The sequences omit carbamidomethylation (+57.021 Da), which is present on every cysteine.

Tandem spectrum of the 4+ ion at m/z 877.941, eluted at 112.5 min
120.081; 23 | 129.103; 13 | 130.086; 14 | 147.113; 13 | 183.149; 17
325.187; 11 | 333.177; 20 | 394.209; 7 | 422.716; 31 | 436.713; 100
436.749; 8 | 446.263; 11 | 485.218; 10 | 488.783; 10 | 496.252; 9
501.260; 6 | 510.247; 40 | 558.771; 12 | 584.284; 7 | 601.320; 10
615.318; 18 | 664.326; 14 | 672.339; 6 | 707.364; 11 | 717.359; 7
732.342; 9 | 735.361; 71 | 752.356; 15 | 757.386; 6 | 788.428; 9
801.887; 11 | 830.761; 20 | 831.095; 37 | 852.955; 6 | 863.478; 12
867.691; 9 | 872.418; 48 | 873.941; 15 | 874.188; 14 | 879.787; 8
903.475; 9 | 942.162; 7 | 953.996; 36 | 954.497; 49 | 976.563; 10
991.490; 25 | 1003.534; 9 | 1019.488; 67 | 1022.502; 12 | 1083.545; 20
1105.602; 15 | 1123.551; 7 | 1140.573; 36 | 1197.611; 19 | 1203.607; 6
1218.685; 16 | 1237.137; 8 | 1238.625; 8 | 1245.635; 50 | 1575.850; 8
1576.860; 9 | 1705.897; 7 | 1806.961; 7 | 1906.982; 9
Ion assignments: 147.113 y1 +K, 333.177 y3 +GE, 446.263 y4 +L, 707.364 y6 +NF, 863.478 y7 +R, 976.563 y8 +I, 488.783 y8^2, 1105.602 y9 +E, 1218.685 y10 +I, 1575.850 y14, 788.428 y14^2, 852.955 y15^2 +E, 903.475 y16^2 +T, 1906.982 y17 +T, 953.996 y17^2, 1003.534 y18^2 +V, 1083.545 y19^2 +C, 1140.573 y20^2 +N, 1245.635 y22^2 +PI, 830.761 y22^3, 879.787 y23^3 +F, 501.260 b4, 664.326 b5 +Y, 735.361 b6 +A, 872.418 b7 +H, 436.713 b7^2, 1019.488 b8 +F, 510.247 b8^2, 558.771 b9^2 +P, 615.318 b10^2 +I, 672.339 b11^2 +N, 752.356 b12^2 +C, 801.887 b13^2 +V, 129.103 y1-18, 130.086 y1-17, 1237.137 y22-17^2, 717.359 b6-18, 991.490 a8, 325.187 internal-PIN, 485.218 internal-PINC, 584.284 internal-PINCV, 120.081 F immonium, 831.095 y22^3 M+1, 954.497 y17^2 M+1, 1576.860 y14 M+1
Proposed peptides:
#1 (+43.01)-MRAVYAHFPINCVTTEGNSVIEIRNFLGEK, probability 0.85
Molecular formula: C154H242N44O46S2
Calculated mass: 3507.7391 Da
Bonds covered: 21 of 29
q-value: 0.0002
Taxon: Trichoplusia ni
Order not fixed by the main ion series: M1-V4, G17-V20, N25-F26, G28-E29

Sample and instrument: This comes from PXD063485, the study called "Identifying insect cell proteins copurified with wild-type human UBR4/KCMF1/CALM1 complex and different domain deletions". Sample origin: Trichoplusia ni. Peptides were produced with trypsin as the protease. Fragmentation was carried out by HCD, with Orbitrap Exploris 480 as the instrument.